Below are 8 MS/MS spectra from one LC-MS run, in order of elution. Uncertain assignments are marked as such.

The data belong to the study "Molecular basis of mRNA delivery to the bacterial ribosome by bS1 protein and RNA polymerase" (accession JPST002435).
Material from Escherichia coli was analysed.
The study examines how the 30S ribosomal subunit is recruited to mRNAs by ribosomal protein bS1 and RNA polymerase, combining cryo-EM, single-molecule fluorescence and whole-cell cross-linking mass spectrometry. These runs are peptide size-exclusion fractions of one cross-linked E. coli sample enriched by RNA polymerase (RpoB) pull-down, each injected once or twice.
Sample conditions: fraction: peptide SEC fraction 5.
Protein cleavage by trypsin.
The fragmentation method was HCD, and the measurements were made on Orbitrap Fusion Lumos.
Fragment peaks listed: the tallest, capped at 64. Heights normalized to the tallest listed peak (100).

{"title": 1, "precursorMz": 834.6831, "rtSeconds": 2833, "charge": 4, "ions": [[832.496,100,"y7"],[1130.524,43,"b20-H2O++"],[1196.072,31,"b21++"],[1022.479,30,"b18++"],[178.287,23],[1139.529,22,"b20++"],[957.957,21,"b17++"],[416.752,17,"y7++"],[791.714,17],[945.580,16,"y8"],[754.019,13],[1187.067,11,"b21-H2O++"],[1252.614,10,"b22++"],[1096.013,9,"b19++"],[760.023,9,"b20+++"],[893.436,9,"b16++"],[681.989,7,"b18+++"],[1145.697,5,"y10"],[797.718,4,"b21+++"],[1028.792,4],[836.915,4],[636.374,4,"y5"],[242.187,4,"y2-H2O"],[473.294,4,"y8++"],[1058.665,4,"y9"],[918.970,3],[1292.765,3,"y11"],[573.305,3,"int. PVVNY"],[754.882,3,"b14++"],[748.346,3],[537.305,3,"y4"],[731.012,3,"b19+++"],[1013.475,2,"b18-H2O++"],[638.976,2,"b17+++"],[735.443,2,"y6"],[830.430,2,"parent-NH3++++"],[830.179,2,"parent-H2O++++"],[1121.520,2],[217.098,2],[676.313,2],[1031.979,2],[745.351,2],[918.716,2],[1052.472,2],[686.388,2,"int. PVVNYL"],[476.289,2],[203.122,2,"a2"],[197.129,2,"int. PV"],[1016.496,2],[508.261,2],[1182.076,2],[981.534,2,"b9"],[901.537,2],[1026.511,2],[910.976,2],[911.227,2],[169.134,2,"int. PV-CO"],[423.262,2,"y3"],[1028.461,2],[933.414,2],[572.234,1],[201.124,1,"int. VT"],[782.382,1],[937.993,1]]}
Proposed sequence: VMVTSHLGRPTEGE(me)YNEEFSLLPVVNYLK (less likely, 20%); else VMVTSHLGRPTE(me)GEYNEEFSLLPVVNYLK (less likely, 20%)

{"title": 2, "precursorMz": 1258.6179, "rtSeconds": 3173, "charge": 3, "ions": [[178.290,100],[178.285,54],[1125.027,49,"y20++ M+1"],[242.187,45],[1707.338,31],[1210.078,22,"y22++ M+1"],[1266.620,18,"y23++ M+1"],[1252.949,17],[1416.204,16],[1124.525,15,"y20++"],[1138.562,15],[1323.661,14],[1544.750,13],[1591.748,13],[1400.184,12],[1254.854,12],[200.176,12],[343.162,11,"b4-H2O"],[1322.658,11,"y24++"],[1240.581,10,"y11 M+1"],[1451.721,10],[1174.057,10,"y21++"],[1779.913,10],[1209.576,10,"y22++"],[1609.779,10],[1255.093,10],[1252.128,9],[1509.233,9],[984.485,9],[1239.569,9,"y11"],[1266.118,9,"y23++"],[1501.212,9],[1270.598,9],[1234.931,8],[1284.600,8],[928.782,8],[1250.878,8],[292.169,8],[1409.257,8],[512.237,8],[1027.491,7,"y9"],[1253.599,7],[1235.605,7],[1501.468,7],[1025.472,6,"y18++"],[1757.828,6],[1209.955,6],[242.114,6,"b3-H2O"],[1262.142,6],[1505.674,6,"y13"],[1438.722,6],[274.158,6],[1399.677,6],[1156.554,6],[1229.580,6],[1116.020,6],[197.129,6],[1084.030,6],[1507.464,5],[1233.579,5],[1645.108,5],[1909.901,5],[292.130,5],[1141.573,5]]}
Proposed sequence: ASTTPVEADAWLIAVPTPFKGDHEPDMTYVESAAR picked at isotope +1 (highly likely, 90%)

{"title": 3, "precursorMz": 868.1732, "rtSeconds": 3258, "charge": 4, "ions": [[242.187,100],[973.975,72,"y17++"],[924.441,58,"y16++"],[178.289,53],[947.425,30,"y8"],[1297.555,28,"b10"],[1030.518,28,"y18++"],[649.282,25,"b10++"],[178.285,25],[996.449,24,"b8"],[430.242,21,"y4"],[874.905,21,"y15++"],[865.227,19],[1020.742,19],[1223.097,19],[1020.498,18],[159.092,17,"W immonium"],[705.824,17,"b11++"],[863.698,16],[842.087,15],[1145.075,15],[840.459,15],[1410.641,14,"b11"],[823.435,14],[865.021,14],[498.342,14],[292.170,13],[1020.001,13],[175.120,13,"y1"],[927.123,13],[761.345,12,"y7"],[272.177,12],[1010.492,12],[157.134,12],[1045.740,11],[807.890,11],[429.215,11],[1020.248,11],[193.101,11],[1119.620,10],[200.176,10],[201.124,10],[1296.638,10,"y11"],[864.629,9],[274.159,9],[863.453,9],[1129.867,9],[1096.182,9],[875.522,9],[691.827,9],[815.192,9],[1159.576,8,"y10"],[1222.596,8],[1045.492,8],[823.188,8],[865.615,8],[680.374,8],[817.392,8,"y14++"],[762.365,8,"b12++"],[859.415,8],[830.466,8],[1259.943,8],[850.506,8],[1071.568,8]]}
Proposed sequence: LEHLC(cam)E(me)AEWDLLVVDEAHHLVWSEDAPSR (less likely, 10%); else LEHLC(cam)EAE(me)WDLLVVDEAHHLVWSEDAPSR (less likely, 10%); else LE(me)HLC(cam)EAEWDLLVVDEAHHLVWSEDAPSR (less likely, 10%)

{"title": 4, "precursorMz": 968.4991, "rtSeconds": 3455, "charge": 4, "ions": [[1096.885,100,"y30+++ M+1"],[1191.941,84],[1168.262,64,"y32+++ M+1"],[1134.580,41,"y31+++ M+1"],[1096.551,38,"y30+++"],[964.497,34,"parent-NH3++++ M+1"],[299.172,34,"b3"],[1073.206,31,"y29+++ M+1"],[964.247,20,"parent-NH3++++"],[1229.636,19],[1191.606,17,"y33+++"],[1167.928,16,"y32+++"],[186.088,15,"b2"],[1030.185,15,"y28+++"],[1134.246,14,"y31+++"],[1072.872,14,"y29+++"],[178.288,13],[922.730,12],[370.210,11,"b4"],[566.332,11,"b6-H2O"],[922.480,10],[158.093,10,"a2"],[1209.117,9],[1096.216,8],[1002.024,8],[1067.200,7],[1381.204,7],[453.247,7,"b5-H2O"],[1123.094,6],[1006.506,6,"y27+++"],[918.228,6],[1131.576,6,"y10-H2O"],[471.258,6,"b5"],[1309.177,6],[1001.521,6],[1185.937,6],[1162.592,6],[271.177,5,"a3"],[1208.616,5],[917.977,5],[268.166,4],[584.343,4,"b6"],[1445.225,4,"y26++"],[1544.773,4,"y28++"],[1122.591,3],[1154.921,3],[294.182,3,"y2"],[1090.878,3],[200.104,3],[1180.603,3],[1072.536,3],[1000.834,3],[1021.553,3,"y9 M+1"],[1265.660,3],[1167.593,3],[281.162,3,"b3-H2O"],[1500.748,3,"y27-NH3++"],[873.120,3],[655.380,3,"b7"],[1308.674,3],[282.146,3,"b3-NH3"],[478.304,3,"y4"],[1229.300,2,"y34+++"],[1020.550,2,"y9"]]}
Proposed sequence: NALATIAQAQEESLGDNKP(ox)ADDLLNLEGVDRDLAFK (less likely, 30%)

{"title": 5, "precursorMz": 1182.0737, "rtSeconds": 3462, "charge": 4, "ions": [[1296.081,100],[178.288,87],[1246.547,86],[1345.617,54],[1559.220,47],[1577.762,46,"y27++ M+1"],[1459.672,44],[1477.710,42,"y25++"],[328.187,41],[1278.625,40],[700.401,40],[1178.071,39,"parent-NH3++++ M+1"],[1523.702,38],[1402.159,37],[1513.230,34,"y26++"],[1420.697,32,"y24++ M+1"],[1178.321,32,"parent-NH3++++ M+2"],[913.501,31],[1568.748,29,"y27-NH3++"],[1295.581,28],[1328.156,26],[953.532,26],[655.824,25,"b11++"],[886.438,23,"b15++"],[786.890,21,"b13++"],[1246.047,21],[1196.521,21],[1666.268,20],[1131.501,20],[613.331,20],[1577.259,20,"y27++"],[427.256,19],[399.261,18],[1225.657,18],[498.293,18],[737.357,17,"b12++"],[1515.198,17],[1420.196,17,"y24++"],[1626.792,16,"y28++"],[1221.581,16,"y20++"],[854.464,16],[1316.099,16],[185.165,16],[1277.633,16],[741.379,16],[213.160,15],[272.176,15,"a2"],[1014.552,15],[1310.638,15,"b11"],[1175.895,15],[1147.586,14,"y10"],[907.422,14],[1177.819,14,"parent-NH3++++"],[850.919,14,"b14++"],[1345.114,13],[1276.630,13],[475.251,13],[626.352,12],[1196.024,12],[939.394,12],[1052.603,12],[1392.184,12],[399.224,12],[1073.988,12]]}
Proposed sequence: WLDEKDPLQNAYVQAN(deam)GQVINQDPYHYYTITESAEQELIK (less likely, 20%); else WLDEKDPLQNAYVQANGQVIN(deam)QDPYHYYTITESAEQELIK (less likely, 10%)

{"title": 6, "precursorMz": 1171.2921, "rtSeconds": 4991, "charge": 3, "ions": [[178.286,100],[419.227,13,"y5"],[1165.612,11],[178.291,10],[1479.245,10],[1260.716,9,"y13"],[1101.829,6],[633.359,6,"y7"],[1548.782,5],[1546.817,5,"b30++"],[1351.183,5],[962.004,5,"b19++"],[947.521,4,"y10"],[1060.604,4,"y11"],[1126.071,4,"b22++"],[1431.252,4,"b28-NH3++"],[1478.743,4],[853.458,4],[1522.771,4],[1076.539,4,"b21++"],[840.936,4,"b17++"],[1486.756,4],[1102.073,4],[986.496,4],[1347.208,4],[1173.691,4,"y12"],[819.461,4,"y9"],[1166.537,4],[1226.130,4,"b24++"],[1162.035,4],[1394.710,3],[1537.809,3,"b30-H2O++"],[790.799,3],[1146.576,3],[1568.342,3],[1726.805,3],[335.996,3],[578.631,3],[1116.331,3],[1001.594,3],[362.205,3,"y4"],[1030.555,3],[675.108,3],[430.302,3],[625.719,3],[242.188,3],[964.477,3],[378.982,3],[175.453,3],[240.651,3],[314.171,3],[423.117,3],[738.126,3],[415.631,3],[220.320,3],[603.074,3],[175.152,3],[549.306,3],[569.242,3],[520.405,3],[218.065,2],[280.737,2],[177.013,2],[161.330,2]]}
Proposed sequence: GIM(ox)LDHATGIVVGETAVIENDVSILQSVTLGGTGK picked at isotope +1 (highly likely, 85%)

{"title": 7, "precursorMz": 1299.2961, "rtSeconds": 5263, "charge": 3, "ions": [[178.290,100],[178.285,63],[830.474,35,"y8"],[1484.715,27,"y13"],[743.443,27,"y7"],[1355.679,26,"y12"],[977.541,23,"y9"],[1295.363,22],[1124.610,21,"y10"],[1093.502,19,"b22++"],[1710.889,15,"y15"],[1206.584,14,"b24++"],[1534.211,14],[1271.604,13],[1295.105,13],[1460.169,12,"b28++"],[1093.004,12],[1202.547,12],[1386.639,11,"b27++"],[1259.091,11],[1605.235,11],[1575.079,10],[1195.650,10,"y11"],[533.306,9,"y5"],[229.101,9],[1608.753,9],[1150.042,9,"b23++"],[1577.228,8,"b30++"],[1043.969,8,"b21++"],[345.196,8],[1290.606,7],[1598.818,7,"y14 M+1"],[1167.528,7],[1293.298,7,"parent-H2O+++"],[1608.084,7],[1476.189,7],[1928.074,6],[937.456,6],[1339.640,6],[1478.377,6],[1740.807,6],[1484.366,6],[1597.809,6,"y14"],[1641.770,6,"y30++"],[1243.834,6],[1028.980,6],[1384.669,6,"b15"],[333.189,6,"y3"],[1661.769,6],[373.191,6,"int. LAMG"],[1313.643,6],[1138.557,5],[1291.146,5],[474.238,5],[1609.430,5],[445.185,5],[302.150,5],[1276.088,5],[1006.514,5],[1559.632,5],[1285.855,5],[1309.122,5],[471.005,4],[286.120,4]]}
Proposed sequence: ALAMGGIFGGEHSGVN(deam)DETQNVLLEC(cam)AFFSPLSITGR (about even, 45%); else ALAMGGIFGGEHSGVNDETQN(deam)VLLEC(cam)AFFSPLSITGR (less likely, 20%); else ALAMGGIFGGEHSGVNDETQ(deam)NVLLEC(cam)AFFSPLSITGR (less likely, 15%)

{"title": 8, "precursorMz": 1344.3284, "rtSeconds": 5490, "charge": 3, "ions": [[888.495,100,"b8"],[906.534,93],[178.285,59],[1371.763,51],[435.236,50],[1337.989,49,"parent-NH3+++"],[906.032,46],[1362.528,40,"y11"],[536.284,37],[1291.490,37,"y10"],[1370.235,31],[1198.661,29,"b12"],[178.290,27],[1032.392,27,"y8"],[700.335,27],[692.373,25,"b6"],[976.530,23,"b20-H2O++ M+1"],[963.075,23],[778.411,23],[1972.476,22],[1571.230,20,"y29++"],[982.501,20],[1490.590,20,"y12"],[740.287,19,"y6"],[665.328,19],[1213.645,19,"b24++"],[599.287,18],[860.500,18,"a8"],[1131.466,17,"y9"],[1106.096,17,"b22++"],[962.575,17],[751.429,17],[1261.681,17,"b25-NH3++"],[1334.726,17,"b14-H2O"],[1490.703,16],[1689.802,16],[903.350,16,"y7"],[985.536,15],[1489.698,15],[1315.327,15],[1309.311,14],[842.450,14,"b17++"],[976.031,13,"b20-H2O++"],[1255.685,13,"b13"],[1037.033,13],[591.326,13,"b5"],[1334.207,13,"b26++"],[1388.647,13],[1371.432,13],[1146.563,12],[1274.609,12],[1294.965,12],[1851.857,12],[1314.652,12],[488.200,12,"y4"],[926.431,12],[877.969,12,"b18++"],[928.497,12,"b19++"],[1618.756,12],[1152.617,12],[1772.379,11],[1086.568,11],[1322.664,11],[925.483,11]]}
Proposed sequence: RASYITPVPGGVGPMTVATLIENTLQAC(cam)VEYHDPQDE picked at isotope +2 (almost certain, 98%)